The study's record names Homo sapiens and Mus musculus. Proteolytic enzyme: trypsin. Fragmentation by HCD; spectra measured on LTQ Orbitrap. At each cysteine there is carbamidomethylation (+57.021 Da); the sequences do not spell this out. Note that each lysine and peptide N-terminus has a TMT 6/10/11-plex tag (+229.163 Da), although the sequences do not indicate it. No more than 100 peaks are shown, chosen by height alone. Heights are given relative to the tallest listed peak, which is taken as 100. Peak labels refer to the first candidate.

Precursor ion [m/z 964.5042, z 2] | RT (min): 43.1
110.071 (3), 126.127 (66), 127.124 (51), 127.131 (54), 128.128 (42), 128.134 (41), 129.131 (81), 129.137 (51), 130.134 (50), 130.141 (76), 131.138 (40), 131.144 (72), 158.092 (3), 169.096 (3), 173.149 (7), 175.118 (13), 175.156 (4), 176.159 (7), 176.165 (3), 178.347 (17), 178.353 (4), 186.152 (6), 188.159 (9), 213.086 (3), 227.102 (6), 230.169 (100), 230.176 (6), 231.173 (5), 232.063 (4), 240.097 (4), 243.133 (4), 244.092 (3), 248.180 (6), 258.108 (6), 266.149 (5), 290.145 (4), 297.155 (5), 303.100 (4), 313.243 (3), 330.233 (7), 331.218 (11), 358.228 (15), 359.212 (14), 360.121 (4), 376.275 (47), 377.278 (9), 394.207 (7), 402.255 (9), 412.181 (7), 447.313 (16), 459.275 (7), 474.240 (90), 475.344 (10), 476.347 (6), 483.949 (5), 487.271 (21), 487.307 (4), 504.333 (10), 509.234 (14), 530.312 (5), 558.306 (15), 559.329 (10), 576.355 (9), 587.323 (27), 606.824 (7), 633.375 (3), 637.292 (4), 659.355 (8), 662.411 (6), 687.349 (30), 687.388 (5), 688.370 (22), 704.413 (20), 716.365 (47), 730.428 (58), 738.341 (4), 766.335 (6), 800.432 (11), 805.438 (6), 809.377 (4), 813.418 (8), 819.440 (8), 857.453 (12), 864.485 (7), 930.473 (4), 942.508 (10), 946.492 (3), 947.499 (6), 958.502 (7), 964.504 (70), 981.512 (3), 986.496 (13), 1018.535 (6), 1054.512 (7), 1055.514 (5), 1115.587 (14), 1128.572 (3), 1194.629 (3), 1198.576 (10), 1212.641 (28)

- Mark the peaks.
  376.28 y(1) +K; 447.31 y(2) +A; 576.36 y(3) +E; 704.41 y(4) +Q; 819.44 y(5) +D; 947.50 y(6) +Q; 1018.54 y(7) +A; 1115.59 y(8) +P; 1212.64 y(9) +P; 606.82 y(9)^2; 359.21 b(1) +E; 474.24 b(2) +D; 587.32 b(3) +L; 716.37 b(4) +E; 813.42 b(5) +P; 981.51 b(7) +PA; 687.39 y(4)-NH3; 930.47 y(6)-NH3; 1194.63 y(9)-H2O; 331.22 a(1); 559.33 a(3); 688.37 a(4); 964.50 precursor^2; 266.15 internal PPA; 297.16 internal PAQ; 394.21 internal PPAQ; 412.18 internal PAQD; 509.23 internal PPAQD; 637.29 internal PPAQDQ; 230.17 cleaved tag; 126.13 reporter; 127.12 reporter; 127.13 reporter; 128.13 reporter; 128.13 reporter; 129.13 reporter; 129.14 reporter; 130.13 reporter; 130.14 reporter; 131.14 reporter; 131.14 reporter; 231.17 cleaved tag 13C; 377.28 y(1) 13C

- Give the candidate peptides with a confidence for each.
  * EDLEPPAQDQEAK, probability 99%

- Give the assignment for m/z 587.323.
  Assignment for m/z 587.323: b(3), i.e. the first 3 residues (EDL), charge 1+.

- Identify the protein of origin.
  Gamma-synuclein (Sncg, Q9Z0F7, Mus musculus), residues 98 to 110.

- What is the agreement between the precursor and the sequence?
  Calculated m/z 964.5043 implies an error of -0.1 ppm.

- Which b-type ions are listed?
  b1, b2, b3, b4, b5 and b7.